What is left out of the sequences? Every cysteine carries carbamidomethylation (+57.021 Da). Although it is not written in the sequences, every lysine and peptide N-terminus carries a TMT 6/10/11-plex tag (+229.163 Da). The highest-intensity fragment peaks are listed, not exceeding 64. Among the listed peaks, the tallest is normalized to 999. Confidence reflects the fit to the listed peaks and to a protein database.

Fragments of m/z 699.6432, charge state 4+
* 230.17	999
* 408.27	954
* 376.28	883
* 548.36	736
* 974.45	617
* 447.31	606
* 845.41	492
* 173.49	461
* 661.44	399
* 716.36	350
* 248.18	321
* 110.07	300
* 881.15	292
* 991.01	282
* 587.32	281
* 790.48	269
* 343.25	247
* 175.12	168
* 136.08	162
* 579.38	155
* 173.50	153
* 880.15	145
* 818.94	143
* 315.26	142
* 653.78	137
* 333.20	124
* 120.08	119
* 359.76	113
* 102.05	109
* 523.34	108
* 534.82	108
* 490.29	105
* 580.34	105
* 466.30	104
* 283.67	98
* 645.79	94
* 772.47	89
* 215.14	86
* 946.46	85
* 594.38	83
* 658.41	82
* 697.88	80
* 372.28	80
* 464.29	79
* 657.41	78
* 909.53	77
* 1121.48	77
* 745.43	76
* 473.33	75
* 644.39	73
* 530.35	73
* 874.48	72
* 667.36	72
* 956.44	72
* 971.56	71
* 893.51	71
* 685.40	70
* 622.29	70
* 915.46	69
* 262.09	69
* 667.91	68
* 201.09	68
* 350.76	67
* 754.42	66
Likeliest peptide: LKN(+0.98)AYEESLEHLETFKR
Assignment confidence: confident, 99%
Modified residues: deamidation on N3 | Calculated monoisotopic mass: 2794.5474 Da | Matched intensity: 32% | Bond coverage: 8 of 16 | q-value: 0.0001 | Precursor neutral mass: 2794.544 Da | Stretches of unproven order: A4-S8, H11-L12, E13-K16
Peaks accounted for:
175.12 → y1
909.53 → y5
580.34 → y7++
991.01 → y14++
343.25 → b1
350.76 → b2++
408.27 → b3++
697.88 → b8++
754.42 → b9++
818.94 → b10++
874.48 → b16+++
315.26 → a1
102.05 → E immonium
110.07 → H immonium
120.08 → F immonium
136.08 → Y immonium
230.17 → tag ion

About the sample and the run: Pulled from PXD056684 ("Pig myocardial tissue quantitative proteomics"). The analysed material came from Sus scrofa domesticus. The sample: strain: Large White; material: myocardial tissue. Digest: trypsin. MS/MS on Orbitrap Fusion, fragmentation by HCD.